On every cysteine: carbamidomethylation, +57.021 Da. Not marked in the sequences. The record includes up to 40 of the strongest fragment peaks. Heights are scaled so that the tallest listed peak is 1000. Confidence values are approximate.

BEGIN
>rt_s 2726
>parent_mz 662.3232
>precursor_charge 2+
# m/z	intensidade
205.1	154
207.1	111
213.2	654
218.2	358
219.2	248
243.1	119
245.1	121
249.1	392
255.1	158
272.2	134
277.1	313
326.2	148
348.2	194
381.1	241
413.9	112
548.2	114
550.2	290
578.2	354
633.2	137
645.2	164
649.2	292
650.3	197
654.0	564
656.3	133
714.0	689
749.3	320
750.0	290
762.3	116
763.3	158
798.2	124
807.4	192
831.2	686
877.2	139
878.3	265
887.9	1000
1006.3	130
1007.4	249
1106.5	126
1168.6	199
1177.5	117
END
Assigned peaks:
m/z 548.2: y4
m/z 649.2: y5
m/z 762.3: y6
m/z 877.2: y7
m/z 1006.3: y8
m/z 205.1: b2
Candidate sequences:
* FGLEDITNMQR, fairly confident, 90%
PTMs: none
Monoisotopic mass: 1322.6289 Da
Error: +2.2 ppm
Matched intensity: 9%
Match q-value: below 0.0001
Protein: Teichoic acid glycerol-phosphate primase (tagB, P27621)
Measured neutral mass: 1322.632 Da
Order not fixed by the main ion series: F1-G2, N8-R11

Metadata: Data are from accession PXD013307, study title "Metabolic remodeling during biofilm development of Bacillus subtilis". The sample was obtained from Bacillus subtilis subsp. subtilis NCIB 3610 = ATCC 6051 = DSM 10. Experimental condition: strain: NCIB 3610; material: pellicle biofilm cells; time: 28 h. Peptides were produced with trypsin as the protease. Fragmentation mode: HCD. Expect fragment mass errors of up to 0.5 m/z.